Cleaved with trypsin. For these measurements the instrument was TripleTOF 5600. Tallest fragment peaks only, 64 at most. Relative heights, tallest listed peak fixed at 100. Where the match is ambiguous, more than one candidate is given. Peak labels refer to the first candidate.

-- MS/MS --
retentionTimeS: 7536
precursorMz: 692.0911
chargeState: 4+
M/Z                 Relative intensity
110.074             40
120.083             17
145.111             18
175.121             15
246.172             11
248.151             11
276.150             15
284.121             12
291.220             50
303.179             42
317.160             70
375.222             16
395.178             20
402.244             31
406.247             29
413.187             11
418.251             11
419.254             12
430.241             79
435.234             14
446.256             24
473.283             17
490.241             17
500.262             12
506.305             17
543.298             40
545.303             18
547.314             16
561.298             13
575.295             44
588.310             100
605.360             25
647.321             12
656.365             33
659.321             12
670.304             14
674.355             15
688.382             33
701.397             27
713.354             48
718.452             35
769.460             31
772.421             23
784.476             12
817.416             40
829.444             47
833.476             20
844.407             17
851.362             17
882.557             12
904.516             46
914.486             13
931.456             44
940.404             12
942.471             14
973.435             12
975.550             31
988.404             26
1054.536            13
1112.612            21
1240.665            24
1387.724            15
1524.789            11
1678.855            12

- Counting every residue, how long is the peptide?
  A total of 24 residues.

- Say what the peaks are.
  175.121 (y1); 506.305 (y4); 605.360 (y5); 718.452 (y6); 833.476 (y7); 904.516 (y8); 975.550 (y9); 1112.612 (y10); 1240.665 (y11); 1387.724 (y12); 1524.789 (y13); 1678.855 (y15); 317.160 (b2); 430.241 (b3); 713.354 (b6); 844.407 (b7); 973.435 (b8); 418.251 (y3-NH3); 402.244 (a3); 284.121 (int PEG); 413.187 (int HFQ); 110.074 (Imm-H); 120.083 (Imm-F)

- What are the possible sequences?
  (+144.10)-GDLPEGMENPGHFQHAADLVAFIR
Probability correct: 99%
Alternative assignments: none in contention

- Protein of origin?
  Methylenetetrahydrofolate reductase (A4H96_00210, A0A179BQV0), residues 97 to 120; it is shared, with other genes numbering 1.

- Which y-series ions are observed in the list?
  y1, y4, y5, y6, y7, y8, y9, y10, y11, y12, y13 and y15.

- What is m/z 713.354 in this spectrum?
  m/z 713.354 is b6: the first 6 residues (GDLPEG), charge 1+.